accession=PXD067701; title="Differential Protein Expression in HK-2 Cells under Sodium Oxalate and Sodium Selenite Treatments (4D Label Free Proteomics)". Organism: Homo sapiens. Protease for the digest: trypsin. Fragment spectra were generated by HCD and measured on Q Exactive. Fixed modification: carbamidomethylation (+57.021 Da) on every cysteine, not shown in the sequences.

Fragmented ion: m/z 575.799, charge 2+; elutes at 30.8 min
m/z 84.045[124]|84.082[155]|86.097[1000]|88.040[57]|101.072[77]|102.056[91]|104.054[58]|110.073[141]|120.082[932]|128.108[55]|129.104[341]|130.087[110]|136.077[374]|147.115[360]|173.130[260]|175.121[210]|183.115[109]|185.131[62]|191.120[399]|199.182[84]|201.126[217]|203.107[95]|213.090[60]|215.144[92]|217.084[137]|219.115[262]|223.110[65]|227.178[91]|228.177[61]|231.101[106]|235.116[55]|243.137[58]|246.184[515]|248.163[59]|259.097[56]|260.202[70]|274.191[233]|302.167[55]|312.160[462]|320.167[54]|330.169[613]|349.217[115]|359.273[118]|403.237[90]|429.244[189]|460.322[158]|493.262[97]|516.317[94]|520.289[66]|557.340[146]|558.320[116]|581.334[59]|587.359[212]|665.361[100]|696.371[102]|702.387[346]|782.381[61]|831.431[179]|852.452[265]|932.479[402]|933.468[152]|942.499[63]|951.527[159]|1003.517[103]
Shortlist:
#1 FATEDALEVR | 99%
Formula: C50H79N13O18
Intensity explained: 41%
From protein: Unconventional myosin-Ic (MYO1C, O00159)
Organism: Homo sapiens
Order not shown by the fragments: none
Fragment matches: 175.121 = y1+; 274.191 = y2+; 403.237 = y3+; 516.317 = y4+; 587.359 = y5+; 702.387 = y6+; 831.431 = y7+; 932.479 = y8+; 1003.517 = y9+; 219.115 = b2+; 320.167 = b3+; 493.262 = y9-H2O++; 191.120 = a2+; 84.045 = immonium E-H2O; 86.097 = immonium L/I; 88.040 = immonium D; 102.056 = immonium E; 120.082 = immonium F